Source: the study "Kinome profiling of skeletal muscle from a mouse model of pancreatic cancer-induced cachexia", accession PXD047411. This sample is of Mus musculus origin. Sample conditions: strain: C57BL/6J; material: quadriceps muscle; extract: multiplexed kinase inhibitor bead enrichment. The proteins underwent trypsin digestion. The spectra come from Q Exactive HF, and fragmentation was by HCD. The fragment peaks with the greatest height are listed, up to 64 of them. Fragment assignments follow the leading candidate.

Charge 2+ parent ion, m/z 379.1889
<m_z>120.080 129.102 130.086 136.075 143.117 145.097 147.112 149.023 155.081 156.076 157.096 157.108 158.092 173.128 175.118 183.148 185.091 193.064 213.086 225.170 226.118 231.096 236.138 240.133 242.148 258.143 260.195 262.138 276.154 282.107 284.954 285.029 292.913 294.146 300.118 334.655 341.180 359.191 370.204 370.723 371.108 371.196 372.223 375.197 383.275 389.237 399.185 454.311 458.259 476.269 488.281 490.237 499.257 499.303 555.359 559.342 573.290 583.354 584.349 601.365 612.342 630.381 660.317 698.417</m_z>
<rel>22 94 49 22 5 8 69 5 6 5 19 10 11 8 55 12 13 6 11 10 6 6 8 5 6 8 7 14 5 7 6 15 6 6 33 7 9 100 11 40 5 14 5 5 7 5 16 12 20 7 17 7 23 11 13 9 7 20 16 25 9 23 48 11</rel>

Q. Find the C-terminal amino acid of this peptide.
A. Residue: lysine (K).

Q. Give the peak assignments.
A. 147.11 is y1 +K, 262.14 is y2 +D, 359.19 is y3 +P, 458.26 is y4 +V, 573.29 is y5 +D, 660.32 is y6 +S, 185.09 is b2 +PS, 300.12 is b3 +D, 399.19 is b4 +V, 129.10 is y1-H2O, 130.09 is y1-NH3, 341.18 is y3-H2O, 282.11 is b3-H2O, 157.10 is a2

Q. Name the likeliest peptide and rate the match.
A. PSDVPDK
Chance of being right: 99%